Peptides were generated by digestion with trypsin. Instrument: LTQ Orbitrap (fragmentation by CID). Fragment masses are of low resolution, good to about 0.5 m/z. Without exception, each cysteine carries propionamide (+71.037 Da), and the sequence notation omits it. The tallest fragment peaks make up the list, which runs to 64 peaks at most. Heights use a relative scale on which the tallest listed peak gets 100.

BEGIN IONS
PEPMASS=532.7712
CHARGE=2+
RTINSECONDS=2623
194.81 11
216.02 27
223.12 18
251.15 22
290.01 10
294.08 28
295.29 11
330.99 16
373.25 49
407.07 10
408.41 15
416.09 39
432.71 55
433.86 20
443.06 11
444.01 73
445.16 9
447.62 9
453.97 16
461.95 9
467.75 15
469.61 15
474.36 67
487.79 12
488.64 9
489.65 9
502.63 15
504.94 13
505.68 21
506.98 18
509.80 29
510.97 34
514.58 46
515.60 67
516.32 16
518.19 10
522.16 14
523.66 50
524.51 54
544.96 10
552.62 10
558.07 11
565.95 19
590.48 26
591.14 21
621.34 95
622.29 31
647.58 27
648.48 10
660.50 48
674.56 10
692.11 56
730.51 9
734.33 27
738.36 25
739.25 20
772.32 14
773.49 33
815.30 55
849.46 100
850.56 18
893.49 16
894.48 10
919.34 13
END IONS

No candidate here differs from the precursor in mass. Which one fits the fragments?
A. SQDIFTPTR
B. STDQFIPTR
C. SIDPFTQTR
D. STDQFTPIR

A
The number of matched b and y ions is 11 for A, 3 for B, 3 for C and 1 for D.

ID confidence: almost certain
Peak assignments: b_2 216.02, b_3 330.99, y_3 373.25, b_4 444.01, b_4 iso1 445.16, y_4 474.36, parent-H2O++ 523.66, b_5 591.14, y_5 621.34, y_5 iso1 622.29, b_6 692.11, y_6 734.33, b_7-NH3 772.32, y_7 849.46, y_7 iso1 850.56